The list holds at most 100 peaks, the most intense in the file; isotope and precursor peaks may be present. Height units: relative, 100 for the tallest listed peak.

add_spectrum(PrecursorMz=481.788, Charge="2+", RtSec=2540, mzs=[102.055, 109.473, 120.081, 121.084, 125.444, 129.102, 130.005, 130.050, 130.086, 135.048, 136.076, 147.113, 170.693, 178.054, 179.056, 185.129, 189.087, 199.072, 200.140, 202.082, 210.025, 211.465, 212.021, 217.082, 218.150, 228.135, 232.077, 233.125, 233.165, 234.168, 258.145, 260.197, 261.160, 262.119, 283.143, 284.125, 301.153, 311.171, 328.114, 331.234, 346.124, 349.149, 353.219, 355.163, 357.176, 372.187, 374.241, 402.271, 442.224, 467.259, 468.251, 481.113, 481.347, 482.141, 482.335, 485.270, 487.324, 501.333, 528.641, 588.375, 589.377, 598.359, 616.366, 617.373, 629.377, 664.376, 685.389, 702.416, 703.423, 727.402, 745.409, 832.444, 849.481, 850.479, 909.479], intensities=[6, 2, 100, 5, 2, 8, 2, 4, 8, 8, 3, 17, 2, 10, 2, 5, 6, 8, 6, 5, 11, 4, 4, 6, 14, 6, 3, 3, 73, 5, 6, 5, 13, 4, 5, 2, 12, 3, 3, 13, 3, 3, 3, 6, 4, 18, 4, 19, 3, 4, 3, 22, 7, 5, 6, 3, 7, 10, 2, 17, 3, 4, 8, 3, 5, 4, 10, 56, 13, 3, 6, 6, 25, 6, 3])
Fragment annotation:
mz,ion
147.113,y1+ +K
218.150,y2+ +A
331.234,y3+ +L
402.271,y4+ +A
501.333,y5+ +V
588.375,y6+ +S
702.416,y7+ +N
849.481,y8+ +F
261.160,b2+ +LF
129.102,y1-H2O+
130.086,y1-NH3+
200.140,y2-H2O+
685.389,y7-NH3+
233.165,a2+
185.129,int AL
202.082,int NS
258.145,int SVA
262.119,int FN
301.153,int NSV
349.149,int FNS
372.187,int NSVA
120.081,imm. F
121.084,imm. F iso1
234.168,a2+ iso1
589.377,y6+ iso1
703.423,y7+ iso1
850.479,y8+ iso1
What it could be: {"LFNSVALAK": "99%"}
Modified residues: none | Backbone bonds with an ion: 8 of 8 | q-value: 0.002 | Precursor neutral mass: 961.561 Da | Residues whose order the peaks leave open: none

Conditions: The protease used was trypsin. The instrument was Q Exactive, and the fragmentation method was HCD.